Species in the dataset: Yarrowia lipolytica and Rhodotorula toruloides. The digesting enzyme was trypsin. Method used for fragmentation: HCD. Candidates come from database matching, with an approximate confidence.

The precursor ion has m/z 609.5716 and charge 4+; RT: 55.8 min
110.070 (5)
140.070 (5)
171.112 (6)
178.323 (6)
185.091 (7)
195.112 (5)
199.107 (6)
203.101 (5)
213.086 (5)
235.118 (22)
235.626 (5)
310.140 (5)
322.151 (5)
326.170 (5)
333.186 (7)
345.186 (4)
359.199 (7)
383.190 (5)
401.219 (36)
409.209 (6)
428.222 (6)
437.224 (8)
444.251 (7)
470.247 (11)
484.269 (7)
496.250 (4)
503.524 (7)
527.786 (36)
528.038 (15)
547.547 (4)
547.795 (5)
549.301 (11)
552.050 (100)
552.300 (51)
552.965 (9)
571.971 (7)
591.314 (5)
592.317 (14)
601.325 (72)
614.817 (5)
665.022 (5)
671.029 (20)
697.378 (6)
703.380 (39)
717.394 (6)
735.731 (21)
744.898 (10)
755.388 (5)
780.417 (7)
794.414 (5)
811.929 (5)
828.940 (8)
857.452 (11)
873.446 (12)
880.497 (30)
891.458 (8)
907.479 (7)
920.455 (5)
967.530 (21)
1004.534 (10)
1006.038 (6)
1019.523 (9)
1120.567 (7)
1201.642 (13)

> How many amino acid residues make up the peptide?
The peptide is 24 residues long.

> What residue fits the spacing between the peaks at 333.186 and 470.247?
Taking the difference yields 137.061, in agreement with histidine (H), residue mass 137.059.

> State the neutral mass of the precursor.
2434.257 Da. Working: subtract the proton mass 1.00728 from the m/z, then multiply by 4.

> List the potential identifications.
ETPPPSLGPASSIPHSPSILHSAR (prob. 0.99)

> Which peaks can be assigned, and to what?
552.05 = y(22)++++, 601.33 = y(11)++, 552.30 = y(22)++++ isotope, 703.38 = y(21)+++, 401.22 = y(11)+++, 527.79 = y(21)++++, 880.50 = y(8)+, 235.12 = internal PH, 735.73 = y(22)+++, 967.53 = y(9)+, 671.03 = y(20)+++, 528.04 = y(21)++++ isotope, 592.32 = y(11)-H2O++, 1201.64 = y(11)+, 470.25 = y(4)+, 857.45 = y(17)++, 549.30 = internal PPPSLG, 744.90 = y(14)++, 552.97 = y(16)+++, 828.94 = y(16)++, 571.97 = y(17)+++, 185.09 = internal PS, 333.19 = y(3)+, 484.27 = y(9)++, 780.42 = y(15)++, 1006.04 = y(20)++, 171.11 = internal LG, 199.11 = internal TP, 235.63 = y(4)++, 203.10 = a(2)+, 213.09 = b(2)-H2O+, 322.15 = internal PHS, 195.11 = internal PP, 110.07 = immonium H, 310.14 = b(3)-H2O+